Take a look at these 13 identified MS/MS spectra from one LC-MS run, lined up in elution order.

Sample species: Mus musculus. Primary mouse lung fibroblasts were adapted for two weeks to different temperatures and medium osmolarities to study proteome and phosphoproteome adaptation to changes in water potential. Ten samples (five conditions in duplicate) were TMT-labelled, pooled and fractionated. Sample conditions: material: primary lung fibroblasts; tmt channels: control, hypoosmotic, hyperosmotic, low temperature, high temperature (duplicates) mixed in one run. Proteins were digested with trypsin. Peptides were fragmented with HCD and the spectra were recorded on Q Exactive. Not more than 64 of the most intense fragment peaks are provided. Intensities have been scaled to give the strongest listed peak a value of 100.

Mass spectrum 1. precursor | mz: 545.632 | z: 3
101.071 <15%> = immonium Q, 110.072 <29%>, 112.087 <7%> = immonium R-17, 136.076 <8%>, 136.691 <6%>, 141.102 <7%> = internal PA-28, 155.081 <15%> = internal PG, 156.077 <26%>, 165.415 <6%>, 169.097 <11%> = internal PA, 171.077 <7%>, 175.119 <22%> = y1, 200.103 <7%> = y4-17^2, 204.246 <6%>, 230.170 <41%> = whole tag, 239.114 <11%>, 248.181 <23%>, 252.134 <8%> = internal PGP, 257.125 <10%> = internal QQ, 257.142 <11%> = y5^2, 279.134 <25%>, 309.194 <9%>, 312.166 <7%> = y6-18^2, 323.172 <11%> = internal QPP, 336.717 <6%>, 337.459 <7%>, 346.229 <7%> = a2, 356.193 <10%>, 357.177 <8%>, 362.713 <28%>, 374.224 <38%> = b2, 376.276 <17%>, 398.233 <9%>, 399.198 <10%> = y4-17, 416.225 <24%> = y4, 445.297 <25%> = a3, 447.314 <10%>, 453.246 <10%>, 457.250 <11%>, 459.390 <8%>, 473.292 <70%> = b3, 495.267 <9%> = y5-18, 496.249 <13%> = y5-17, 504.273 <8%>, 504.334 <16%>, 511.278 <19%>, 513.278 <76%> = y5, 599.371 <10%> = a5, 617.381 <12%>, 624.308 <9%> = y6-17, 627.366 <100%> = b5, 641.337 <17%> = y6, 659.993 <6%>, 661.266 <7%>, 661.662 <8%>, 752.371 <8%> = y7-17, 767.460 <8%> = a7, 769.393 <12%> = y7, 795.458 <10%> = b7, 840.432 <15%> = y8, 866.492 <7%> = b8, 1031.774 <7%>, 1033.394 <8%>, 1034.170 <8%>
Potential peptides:
1. (tmt)-GSVPGPAAQQPPGSR | 99%
Chemical formula: C67[13C]4H116N21[15N]O22; Calculated mass: 1633.8739 Da; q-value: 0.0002; Protein: Two pore calcium channel protein 1 (Tpcn1, Q9EQJ0); Measured neutral mass: 1633.874 Da

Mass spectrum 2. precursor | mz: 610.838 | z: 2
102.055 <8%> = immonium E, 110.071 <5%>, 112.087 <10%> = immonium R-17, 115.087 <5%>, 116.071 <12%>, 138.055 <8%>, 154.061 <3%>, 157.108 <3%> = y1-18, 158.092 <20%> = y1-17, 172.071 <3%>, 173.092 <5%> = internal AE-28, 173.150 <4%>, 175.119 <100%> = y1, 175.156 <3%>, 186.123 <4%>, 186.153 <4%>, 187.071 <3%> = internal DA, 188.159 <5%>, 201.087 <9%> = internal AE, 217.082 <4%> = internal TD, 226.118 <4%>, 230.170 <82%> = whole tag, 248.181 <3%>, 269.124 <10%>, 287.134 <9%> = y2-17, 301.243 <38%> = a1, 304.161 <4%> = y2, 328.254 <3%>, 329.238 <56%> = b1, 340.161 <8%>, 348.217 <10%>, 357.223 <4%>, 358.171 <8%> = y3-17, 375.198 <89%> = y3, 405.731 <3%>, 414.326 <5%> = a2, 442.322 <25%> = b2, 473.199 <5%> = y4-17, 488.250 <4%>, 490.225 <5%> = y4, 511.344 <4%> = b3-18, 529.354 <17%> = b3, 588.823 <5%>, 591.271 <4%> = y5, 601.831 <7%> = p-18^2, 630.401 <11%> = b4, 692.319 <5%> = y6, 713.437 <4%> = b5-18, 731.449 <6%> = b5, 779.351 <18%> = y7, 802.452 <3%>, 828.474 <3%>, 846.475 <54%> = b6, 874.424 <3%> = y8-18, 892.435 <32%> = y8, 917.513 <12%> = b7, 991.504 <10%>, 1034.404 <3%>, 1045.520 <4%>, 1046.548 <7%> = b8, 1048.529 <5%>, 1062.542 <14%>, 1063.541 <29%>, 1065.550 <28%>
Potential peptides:
1. (tmt)-VISTTDAER | 99%
Chemical formula: C48[13C]4H90N13[15N]O19; Calculated mass: 1219.6611 Da; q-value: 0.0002; Protein: Phosphoacetylglucosamine mutase (Pgm3, Q9CYR6); Measured neutral mass: 1219.661 Da

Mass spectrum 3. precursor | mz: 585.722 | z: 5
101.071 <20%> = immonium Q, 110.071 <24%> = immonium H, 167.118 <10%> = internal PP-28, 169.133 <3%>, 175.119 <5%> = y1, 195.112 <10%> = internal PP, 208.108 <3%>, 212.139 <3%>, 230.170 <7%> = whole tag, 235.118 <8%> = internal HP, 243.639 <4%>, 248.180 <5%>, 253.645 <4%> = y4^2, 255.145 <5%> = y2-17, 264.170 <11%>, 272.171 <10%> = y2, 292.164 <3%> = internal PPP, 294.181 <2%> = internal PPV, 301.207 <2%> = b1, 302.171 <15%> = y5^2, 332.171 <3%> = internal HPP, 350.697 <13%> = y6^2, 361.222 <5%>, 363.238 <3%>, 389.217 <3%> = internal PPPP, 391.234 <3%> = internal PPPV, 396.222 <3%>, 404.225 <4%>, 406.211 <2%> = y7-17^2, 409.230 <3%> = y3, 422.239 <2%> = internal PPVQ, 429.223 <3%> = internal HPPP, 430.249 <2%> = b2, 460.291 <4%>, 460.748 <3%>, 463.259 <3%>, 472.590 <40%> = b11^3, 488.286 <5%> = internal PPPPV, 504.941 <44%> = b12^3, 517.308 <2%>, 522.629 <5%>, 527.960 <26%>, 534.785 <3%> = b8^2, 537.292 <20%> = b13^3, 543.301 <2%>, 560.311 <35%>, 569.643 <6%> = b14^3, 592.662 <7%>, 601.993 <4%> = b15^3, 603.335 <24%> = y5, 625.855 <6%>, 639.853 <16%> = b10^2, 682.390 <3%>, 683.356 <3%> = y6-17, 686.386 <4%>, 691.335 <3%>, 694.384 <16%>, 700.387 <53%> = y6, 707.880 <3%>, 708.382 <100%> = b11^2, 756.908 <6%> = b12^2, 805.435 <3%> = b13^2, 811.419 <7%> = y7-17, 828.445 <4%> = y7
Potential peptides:
1. (tmt)-AEEQGAPRPLHPPPPPPVQPPPHPR | 99%
Chemical formula: C131[13C]4H207N38[15N]O34; Calculated mass: 2923.5772 Da; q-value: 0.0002; Protein: Apoptotic chromatin condensation inducer in the nucleus (Acin1, Q9JIX8); Measured neutral mass: 2923.574 Da

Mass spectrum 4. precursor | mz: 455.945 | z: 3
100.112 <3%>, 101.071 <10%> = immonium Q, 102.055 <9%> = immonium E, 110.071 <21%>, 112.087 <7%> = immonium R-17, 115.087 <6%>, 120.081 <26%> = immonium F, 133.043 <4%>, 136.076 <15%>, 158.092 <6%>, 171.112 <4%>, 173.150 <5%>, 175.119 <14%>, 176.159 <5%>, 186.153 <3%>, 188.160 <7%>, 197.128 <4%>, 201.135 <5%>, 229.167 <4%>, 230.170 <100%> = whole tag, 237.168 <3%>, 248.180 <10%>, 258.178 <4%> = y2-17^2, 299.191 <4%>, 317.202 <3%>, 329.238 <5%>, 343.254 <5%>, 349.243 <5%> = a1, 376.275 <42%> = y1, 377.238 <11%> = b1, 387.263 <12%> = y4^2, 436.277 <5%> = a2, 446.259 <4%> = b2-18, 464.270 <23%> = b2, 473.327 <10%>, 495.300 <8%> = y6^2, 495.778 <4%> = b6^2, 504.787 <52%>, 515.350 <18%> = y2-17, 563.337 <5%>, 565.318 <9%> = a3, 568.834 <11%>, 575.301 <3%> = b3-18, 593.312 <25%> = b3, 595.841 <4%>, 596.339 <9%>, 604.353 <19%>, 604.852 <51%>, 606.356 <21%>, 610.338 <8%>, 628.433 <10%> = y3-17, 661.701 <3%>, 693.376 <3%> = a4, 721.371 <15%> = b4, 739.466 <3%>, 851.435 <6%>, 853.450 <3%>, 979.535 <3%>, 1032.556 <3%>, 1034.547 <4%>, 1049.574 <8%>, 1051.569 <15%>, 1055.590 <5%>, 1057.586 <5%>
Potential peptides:
1. (tmt)-FSEQLRK(tmt) | 95%
Chemical formula: C56[13C]8H106N14[15N]2O16; Calculated mass: 1364.8182 Da; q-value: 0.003; Protein: Latent-transforming growth factor beta-binding protein 1 (Ltbp1, Q8CG19); Measured neutral mass: 1364.813 Da

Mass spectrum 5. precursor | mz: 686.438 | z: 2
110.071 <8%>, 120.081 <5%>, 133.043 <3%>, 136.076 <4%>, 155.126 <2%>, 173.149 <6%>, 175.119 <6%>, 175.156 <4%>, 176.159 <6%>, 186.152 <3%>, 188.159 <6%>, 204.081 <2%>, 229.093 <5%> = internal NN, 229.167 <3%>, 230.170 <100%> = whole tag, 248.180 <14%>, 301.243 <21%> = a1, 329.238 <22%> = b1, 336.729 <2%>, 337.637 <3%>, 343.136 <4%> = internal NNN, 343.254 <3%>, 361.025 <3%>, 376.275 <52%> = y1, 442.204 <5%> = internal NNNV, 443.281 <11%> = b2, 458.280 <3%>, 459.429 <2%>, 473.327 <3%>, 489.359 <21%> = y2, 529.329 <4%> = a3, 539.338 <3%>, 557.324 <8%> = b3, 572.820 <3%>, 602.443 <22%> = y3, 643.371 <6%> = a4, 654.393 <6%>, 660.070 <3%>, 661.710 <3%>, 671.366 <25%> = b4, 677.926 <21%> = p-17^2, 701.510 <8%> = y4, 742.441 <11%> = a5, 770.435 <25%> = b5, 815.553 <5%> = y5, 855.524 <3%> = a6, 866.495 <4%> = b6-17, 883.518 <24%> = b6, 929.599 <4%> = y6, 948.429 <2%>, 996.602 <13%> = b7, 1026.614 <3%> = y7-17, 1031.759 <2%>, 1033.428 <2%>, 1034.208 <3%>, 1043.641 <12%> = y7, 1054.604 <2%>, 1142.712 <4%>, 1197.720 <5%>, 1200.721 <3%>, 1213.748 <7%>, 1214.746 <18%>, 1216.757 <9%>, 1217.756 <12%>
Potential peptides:
1. (tmt)-VNNNVLIK(tmt) | 99%
Chemical formula: C56[13C]8H112N14[15N]2O16; Calculated mass: 1370.8651 Da; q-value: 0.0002; Protein: Lysophospholipase D GDPD1 (Gdpd1, Q9CRY7); Measured neutral mass: 1370.861 Da

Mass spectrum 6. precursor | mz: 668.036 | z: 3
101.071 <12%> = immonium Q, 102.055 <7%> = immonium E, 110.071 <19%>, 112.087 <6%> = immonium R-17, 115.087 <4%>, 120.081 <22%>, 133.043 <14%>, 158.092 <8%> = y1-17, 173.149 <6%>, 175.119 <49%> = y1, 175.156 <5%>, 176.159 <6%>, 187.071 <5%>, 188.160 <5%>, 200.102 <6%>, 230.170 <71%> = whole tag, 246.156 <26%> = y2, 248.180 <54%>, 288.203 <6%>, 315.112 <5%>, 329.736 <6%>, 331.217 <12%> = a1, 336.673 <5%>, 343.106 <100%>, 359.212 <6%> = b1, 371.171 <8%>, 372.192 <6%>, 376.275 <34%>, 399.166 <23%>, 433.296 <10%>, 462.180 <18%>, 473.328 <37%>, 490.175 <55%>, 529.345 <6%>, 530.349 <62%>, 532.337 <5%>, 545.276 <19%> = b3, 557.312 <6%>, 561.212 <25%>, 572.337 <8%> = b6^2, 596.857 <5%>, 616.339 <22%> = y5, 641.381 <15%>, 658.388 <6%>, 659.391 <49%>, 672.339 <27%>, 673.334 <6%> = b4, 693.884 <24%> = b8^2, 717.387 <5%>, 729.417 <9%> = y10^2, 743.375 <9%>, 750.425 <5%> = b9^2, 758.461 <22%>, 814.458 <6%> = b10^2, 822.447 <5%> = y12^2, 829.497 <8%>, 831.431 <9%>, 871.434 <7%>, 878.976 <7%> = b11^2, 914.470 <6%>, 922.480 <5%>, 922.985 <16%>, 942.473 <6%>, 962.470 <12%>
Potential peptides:
1. (tmt)-EADQLK(tmt)QDLQEAR | 99%
Chemical formula: C79[13C]8H146N22[15N]2O29; Calculated mass: 2001.0897 Da; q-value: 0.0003; Protein: Merlin (Nf2, P46662); Measured neutral mass: 2001.086 Da

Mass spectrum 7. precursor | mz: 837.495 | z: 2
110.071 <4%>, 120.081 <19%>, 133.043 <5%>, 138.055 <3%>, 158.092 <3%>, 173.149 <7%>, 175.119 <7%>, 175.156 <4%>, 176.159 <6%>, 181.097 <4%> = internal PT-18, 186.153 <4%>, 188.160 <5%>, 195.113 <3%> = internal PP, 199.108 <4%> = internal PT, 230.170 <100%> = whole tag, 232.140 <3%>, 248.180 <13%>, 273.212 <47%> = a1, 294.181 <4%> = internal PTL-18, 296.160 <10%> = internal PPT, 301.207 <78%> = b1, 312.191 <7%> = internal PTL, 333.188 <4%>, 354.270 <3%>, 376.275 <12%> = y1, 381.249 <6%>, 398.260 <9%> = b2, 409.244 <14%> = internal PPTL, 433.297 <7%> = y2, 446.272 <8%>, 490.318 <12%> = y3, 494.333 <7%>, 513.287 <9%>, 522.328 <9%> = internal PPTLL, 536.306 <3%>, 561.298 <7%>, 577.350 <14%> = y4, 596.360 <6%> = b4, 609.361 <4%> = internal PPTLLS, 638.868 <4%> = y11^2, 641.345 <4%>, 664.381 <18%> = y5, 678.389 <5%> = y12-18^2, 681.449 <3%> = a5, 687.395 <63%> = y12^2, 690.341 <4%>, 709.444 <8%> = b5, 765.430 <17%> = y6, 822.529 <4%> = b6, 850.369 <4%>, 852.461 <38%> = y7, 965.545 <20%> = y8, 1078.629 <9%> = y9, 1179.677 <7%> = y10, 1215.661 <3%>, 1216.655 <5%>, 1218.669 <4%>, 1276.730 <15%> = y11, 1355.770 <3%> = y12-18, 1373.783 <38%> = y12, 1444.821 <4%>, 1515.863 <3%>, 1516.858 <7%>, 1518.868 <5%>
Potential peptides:
1. (tmt)-APPTLLSTSSGGK(tmt) | 99%
Chemical formula: C68[13C]8H130N16[15N]2O23; Calculated mass: 1672.9765 Da; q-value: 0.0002; Protein: Smoothelin (Smtn, Q921U8); Measured neutral mass: 1672.975 Da

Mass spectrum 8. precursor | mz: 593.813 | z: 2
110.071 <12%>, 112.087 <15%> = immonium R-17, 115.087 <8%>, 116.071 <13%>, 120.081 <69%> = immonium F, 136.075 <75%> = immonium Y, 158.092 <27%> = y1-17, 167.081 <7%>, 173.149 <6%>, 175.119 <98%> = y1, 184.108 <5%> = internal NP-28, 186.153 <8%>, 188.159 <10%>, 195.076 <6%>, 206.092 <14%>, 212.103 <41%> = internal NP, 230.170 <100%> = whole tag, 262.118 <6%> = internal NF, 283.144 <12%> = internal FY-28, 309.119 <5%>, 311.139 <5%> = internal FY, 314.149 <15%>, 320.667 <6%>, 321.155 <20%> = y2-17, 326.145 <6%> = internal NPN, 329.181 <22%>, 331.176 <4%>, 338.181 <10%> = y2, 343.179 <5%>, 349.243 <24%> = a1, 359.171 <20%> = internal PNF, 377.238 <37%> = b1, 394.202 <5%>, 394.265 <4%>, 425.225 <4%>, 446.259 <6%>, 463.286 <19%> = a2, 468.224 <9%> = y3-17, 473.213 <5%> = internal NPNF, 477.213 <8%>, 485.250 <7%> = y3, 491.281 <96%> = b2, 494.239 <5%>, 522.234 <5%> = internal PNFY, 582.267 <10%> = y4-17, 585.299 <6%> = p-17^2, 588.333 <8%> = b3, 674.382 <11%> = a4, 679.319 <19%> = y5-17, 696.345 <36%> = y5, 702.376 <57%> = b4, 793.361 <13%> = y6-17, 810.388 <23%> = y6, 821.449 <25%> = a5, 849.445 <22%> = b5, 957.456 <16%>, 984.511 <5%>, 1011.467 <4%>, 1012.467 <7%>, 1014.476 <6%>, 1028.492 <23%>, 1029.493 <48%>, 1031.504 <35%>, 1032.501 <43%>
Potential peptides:
1. (tmt)-FNPNFYR | 99%
Chemical formula: C54[13C]4H80N13[15N]O13; Calculated mass: 1185.6134 Da; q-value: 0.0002; Protein: Ubiquitin-conjugating enzyme E2 Z (Ube2z, Q3UE37); Measured neutral mass: 1185.611 Da

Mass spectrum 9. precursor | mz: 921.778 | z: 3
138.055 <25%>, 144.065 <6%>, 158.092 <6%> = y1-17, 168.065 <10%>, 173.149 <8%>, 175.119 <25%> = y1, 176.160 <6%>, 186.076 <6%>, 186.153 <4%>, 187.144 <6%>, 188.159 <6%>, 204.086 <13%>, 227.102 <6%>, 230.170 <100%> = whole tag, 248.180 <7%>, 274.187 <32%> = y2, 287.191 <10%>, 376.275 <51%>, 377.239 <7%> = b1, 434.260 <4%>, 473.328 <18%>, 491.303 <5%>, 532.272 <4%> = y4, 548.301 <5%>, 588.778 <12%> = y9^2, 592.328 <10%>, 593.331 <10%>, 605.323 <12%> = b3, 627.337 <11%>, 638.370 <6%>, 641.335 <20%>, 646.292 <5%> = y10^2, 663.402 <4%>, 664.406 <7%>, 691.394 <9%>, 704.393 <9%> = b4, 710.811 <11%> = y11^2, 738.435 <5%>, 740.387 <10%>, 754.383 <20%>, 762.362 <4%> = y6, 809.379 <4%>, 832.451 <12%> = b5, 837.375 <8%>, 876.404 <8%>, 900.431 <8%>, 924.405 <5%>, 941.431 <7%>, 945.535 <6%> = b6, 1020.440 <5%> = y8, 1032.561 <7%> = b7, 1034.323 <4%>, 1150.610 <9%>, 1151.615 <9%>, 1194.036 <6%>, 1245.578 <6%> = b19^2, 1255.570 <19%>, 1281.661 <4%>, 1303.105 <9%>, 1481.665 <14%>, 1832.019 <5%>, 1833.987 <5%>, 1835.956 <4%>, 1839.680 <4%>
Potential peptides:
1. (tmt)-FNNVQLSPVDEDREETEEEVR | 99%
Chemical formula: C113[13C]4H184N31[15N]O45; Calculated mass: 2762.3198 Da; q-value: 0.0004; Protein: Isoform 3 of H(+)/Cl(-) exchange transporter 3 (Clcn3, P51791-3); Measured neutral mass: 2762.312 Da

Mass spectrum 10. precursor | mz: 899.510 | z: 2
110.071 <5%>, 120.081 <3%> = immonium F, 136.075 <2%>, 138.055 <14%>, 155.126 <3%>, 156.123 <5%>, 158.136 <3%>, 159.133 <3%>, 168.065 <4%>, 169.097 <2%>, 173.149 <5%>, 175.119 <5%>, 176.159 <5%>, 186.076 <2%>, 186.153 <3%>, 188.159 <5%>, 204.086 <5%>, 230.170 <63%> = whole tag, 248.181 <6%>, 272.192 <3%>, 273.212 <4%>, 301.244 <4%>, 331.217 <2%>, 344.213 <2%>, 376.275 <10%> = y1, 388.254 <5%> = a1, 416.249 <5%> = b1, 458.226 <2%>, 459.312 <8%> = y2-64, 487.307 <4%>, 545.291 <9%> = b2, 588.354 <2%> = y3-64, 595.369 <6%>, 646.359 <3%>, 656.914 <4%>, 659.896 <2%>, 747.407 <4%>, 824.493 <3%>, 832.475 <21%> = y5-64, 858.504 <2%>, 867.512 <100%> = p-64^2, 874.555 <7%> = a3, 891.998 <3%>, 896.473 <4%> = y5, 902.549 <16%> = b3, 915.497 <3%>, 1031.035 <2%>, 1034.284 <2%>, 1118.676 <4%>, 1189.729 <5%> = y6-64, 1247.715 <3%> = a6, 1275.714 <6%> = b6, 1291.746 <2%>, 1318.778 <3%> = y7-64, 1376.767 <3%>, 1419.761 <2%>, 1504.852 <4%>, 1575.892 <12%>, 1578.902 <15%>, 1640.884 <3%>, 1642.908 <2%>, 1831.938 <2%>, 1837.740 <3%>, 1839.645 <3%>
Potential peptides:
1. (tmt)-WEK(tmt)PFEM(ox)K(tmt) | 90%
Chemical formula: C76[13C]12H135N14[15N]3O20S; Calculated mass: 1797.0104 Da; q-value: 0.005; Protein: Alpha-1-antiproteinase (SERPINA1, P34955); Measured neutral mass: 1797.005 Da

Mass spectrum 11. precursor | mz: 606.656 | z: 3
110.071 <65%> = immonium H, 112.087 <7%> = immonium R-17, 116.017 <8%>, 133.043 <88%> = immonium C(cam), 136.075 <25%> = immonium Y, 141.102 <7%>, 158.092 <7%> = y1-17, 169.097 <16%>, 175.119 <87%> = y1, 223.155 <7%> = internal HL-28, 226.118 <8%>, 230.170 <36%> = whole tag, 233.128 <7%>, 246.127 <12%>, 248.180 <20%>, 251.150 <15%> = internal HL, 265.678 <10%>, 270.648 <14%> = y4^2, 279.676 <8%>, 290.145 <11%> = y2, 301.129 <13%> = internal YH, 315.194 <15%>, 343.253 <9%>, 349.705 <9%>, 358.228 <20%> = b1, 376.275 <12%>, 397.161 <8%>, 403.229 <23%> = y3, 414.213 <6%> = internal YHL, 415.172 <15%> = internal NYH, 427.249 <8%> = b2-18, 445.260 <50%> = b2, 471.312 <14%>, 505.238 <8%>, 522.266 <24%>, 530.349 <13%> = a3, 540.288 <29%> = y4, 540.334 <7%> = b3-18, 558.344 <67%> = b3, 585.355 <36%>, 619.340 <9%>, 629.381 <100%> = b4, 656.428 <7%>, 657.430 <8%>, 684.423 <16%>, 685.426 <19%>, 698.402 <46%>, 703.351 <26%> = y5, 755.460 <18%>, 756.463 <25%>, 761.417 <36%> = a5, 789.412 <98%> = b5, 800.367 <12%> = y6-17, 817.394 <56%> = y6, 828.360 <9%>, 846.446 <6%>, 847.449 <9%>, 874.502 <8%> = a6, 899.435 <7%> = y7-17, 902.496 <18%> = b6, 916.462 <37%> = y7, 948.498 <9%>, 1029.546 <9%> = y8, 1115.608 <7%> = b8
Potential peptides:
1. (tmt)-QSLAC(cam)IVNYHLDR | 99%
Chemical formula: C76[13C]4H129N22[15N]O23S; Calculated mass: 1816.9457 Da; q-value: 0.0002; Protein: Nectin-1 (Nectin1, Q9JKF6); Measured neutral mass: 1816.946 Da
Probable second peptide in the scan: (tmt)-LQNVAITGPAVPYSR [z=3] - 471.312 = b2, 522.266 = y4, 585.355 = b3, 684.423 = b4, 755.460 = b5, 846.446 = y8

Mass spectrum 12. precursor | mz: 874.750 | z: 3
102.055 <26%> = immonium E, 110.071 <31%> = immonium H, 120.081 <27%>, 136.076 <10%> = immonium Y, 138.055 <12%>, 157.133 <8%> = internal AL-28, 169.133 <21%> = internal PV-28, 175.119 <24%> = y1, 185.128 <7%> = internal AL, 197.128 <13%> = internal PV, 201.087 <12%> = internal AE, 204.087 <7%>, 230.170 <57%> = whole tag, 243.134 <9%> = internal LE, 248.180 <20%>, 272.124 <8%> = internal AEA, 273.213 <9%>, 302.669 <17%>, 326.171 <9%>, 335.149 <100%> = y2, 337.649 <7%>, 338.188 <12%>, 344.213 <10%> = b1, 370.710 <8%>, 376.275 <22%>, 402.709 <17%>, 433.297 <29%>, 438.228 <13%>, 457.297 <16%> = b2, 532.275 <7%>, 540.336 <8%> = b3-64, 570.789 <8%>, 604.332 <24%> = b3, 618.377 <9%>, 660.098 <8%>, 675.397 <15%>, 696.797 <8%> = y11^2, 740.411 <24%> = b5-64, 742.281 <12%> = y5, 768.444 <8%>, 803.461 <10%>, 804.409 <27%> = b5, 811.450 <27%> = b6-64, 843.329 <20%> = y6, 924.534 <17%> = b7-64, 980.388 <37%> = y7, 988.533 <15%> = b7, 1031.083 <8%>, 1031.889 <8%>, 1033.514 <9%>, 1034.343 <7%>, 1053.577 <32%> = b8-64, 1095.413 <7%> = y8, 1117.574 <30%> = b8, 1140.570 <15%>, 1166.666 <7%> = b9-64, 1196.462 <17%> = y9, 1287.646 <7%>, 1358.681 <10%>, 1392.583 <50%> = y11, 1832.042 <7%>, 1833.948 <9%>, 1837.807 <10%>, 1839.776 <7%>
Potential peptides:
1. (tmt)-NLM(ox)AEALEIPVTDHTYEDC(cam)R | 99%
Chemical formula: C108[13C]4H177N28[15N]O39S2; Calculated mass: 2621.2304 Da; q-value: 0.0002; Protein: Lysophosphatidylcholine acyltransferase 2 (Lpcat2, Q8BYI6); Measured neutral mass: 2621.228 Da

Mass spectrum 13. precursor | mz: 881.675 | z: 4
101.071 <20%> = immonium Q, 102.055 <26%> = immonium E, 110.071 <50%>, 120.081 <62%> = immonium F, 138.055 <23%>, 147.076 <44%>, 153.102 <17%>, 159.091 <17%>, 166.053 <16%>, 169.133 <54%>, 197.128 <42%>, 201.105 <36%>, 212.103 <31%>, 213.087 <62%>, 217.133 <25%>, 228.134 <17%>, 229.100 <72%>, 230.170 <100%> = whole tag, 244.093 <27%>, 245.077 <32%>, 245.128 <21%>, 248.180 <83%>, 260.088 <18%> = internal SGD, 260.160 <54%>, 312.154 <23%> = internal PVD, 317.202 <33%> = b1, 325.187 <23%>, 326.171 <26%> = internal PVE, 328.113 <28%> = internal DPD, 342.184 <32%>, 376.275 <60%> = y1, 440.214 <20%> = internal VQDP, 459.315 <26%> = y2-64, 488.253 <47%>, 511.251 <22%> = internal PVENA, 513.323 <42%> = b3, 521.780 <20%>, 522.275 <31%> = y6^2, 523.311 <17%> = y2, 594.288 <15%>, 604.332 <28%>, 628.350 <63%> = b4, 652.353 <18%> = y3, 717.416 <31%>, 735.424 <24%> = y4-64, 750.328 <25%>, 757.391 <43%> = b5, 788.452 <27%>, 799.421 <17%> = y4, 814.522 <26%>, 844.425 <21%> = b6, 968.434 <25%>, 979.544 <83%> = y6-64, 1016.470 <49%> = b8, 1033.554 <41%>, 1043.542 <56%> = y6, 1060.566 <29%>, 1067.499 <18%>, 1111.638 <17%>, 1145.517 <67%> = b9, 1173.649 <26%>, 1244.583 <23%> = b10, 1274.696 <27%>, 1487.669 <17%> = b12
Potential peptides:
1. (tmt)-SPVDESGDEVQDPDVPVENATAPFFEM(ox)K(tmt) | 99%
Chemical formula: C148[13C]8H237N33[15N]2O55S; Calculated mass: 3522.6754 Da; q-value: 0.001; Measured neutral mass: 3522.671 Da